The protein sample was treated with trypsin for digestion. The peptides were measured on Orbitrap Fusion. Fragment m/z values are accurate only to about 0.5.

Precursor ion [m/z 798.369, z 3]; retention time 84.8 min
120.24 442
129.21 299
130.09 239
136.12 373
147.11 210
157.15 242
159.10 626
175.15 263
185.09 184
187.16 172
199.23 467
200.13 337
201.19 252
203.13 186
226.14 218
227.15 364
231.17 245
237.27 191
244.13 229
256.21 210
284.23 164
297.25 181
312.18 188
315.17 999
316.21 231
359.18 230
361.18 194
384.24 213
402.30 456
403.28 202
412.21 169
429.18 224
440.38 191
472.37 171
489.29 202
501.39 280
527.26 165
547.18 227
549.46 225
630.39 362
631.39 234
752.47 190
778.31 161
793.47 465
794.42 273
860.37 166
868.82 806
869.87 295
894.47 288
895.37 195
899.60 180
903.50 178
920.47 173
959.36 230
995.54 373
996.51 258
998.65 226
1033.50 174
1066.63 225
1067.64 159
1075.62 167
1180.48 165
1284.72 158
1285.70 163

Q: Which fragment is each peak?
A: 147.11 y1 +K; 402.30 y4 +SPA; 501.39 y5 +V; 630.39 y6 +E; 793.47 y7 +Y; 894.47 y8 +T; 995.54 y9 +T; 1066.63 y10 +A; 1284.72 y12 +AF; 429.18 b4; 778.31 b7 +YGE; 1180.48 b11; 384.24 y4-H2O; 412.21 b4-NH3; 129.21 b2 or y1-H2O; 297.25 y3-H2O or b3-H2O; 315.17 b3 or y3; 120.24 imm. F; 136.12 imm. Y; 159.10 imm. W; 794.42 y7 13C; 895.37 y8 13C; 1067.64 y10 13C

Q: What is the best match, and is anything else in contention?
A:
1. AGWNYGETTEAFATTYEVSPAK [99%]

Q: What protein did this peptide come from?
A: Pyruvate synthase (MSMEG_4646, A0R171), residues 214 to 235.

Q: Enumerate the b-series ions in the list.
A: b4, b7 and b11.

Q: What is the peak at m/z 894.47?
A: That's y8 at m/z 894.47, in other words the last 8 residues (TYEVSPAK), charge 1+.